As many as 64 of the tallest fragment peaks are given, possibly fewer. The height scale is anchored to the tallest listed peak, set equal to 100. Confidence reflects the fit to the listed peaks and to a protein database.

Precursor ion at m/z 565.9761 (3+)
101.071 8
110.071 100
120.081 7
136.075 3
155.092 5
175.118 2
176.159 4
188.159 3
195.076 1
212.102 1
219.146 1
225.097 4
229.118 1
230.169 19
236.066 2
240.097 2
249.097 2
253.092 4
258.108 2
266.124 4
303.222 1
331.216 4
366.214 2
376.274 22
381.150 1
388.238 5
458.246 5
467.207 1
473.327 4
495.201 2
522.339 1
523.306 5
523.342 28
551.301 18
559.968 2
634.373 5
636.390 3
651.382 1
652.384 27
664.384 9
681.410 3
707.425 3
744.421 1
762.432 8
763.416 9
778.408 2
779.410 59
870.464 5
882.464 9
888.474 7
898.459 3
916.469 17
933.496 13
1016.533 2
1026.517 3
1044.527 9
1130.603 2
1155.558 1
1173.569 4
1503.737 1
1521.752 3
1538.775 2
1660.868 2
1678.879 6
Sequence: [TMT6plex]-TGYLDHQEFK[TMT6plex] (0.99)
Mods: a TMT 6/10/11-plex tag on the N-terminus and a TMT 6/10/11-plex tag on K10
Monoisotopic mass: 1694.9034 Da
Precursor mass error: +1.8 ppm
Protein: EF-hand domain-containing protein (NEMVEDRAFT_v1g153193, A8DV03)
Organism: Nematostella vectensis
Stretches of unproven order: none
Ion assignments:
- 101.071: immonium Q
- 110.071: immonium H
- 120.081: immonium F
- 136.075: immonium Y
- 225.097: internal DH-CO
- 229.118: internal LD
- 230.169: cleaved tag
- 240.097: internal QE-H2O
- 253.092: internal DH
- 258.108: internal QE
- 266.124: internal HQ
- 303.222: a1
- 331.216: b1
- 376.274: y1
- 381.150: internal DHQ
- 388.238: b2
- 523.306: a3
- 523.342: y2
- 551.301: b3
- 559.968: precursor-H2O+++
- 634.373: y3-H2O
- 636.390: a4
- 652.384: y3
- 664.384: b4
- 762.432: y4-H2O
- 763.416: y4-NH3
- 779.410: b5
- 888.474: a6
- 898.459: b6-H2O
- 916.469: b6
- 1016.533: a7
- 1026.517: b7-H2O
- 1044.527: b7
- 1155.558: b8-H2O
- 1173.569: b8

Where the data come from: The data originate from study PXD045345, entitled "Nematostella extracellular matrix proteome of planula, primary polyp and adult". This sample is of Nematostella vectensis origin. Protein digestion was performed with trypsin. The experiment used Q Exactive as its mass spectrometer.